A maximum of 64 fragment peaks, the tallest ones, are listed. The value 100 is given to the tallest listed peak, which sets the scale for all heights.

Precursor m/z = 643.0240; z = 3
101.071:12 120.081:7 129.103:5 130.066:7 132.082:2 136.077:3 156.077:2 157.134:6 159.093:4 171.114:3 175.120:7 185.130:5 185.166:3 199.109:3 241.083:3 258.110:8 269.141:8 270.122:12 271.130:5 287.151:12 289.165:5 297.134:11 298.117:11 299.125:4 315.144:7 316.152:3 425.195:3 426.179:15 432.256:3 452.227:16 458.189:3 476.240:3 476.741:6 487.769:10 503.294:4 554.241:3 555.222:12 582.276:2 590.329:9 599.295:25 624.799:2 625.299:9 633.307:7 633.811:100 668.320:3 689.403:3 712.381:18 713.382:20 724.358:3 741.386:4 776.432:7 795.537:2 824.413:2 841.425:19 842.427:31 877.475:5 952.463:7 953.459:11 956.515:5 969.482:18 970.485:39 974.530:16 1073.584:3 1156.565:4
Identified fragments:
ion	m/z
y1 +R	175.120
y4 +GLS	432.256
y5 +A	503.294
y6 +S	590.329
y7 +V	689.403
y8 +S	776.432
y9 +T	877.475
y10 +P	974.530
y10^2	487.769
y11 +V	1073.584
b2 +AI	185.130
b7	741.386
y6-NH3^2	287.151
y10-H2O	956.515
b7-NH3	724.358
a2	157.134
a7	713.382
What it could be:
1. AIVNEDVIVPTSVSAGLSR | 0.99
Mods: none | Calculated mass: 1926.0422 Da | Mass error: +4.1 ppm | Bond coverage: 11 of 18 | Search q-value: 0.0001 | Neutral mass: 1926.050 Da
Probable second peptide in the scan: QWQELFYNR, 2+, precursor 642.32. Ions: y2 289.165, b2 315.144, y3 452.227, y4 599.295, y5 712.381, y6 841.425, y7 969.482

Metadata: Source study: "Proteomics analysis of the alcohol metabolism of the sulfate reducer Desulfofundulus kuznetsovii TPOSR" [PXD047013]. Organism: Desulfofundulus sp. TPOSR. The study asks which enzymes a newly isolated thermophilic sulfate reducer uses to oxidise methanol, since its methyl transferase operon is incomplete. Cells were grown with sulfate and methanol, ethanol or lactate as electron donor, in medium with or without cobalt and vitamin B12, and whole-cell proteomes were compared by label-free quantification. Experimental condition: strain: TPOSR (DSM 110707); genome: GCF_011393055.1; material: cells; treatment: lactate (20 mM) as electron donor; time: mid-exponential phase. Protease: trypsin. Which instrument and fragmentation? Orbitrap Exploris 480 and HCD.